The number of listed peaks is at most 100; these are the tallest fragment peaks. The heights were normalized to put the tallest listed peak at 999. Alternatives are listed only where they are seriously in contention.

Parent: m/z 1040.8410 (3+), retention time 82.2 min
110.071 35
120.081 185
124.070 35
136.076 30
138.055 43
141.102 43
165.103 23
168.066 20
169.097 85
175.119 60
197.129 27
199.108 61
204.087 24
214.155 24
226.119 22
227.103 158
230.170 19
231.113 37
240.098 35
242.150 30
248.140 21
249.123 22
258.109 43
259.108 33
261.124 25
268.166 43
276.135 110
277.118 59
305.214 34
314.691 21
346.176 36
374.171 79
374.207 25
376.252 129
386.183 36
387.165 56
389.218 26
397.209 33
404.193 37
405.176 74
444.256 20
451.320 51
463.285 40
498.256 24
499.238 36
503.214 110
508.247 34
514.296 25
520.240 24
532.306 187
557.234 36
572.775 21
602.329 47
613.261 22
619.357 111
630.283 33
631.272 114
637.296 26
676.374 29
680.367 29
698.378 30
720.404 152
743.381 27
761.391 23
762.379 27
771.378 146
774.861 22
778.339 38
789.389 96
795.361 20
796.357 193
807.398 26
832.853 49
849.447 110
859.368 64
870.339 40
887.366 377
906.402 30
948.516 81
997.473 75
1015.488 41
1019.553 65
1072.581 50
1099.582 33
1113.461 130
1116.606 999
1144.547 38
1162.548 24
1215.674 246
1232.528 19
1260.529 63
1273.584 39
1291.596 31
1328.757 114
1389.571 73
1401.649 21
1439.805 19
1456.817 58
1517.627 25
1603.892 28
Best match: [TMTpro]-ASS[Phospho]PC[Carbamidomethyl]PEFEQFQIVPAVETPYLAR
Assignment confidence: confident
Modifications: a TMTpro tag on the N-terminus, phosphorylation on S3 and carbamidomethylation on C5 | Elemental formula: C132[13C]7H212N31[15N]2O44PS | Matched intensity: 76% | Protein's organism: Homo sapiens | Order not shown by the fragments: P4-C5, P6-E7, P20-A23
Explained peaks:
- imm. F, 120.081
- imm. Y, 136.076
- internal-PA-CO, 141.102
- internal-PA, 169.097
- y1, 175.119
- internal-VP, 197.129
- internal-TP, 199.108
- internal-QI-CO, 214.155
- internal-PE, 227.103
- internal-EQ-H2O, 240.098
- internal-QI, 242.150
- internal-QF-CO, 248.140
- internal-EF-CO, 249.123
- internal-EQ, 258.109
- internal-EF-H2O, 259.108
- internal-PY, 261.124
- internal-VPA, 268.166
- internal-QF, 276.135
- internal-EF, 277.118
- whole tag, 305.214
- internal-PEF, 374.171
- internal-PYL, 374.207
- b1, 376.252
- internal-FEQ-H2O, 387.165
- internal-FQI, 389.218
- internal-PAVE, 397.209
- internal-QFQ, 404.193
- internal-FEQ, 405.176
- b2, 463.285
- internal-PAVET, 498.256
- internal-PEFE, 503.214
- b3-H3PO4, 532.306
- y5-NH3, 602.329
- y5, 619.357
- b3, 630.283
- internal-PEFEQ, 631.272
- y6, 720.404
- internal-PEFEQF, 778.339
- b5-H3PO4, 789.389
- y7, 849.447
- a5, 859.368
- b5, 887.366
- y8, 948.516
- b7-H3PO4, 1015.488
- y9, 1019.553
- y10-NH3, 1099.582
- b7, 1113.461
- y10, 1116.606
- b8-H3PO4, 1162.548
- y11, 1215.674
- a8, 1232.528
- b8, 1260.529
- b9-H3PO4, 1291.596
- y12, 1328.757
- b9, 1389.571
- y13, 1456.817
- b10, 1517.627
- y14, 1603.892

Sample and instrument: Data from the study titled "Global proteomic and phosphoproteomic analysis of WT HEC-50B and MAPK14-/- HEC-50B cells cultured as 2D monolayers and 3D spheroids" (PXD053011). Organism(s): Homo sapiens. Conditions of this sample: strain: HEC-50B; material: cells; time: 12 days culture; extract: phosphopeptides (Fe-NTA enrichment); mixed conditions: wild type and MAPK14 knockout, 2D monolayer and 3D spheroid; fraction: 2. Proteins were proteolysed with trypsin. MS instrument: Orbitrap Exploris 480 | fragmentation: HCD.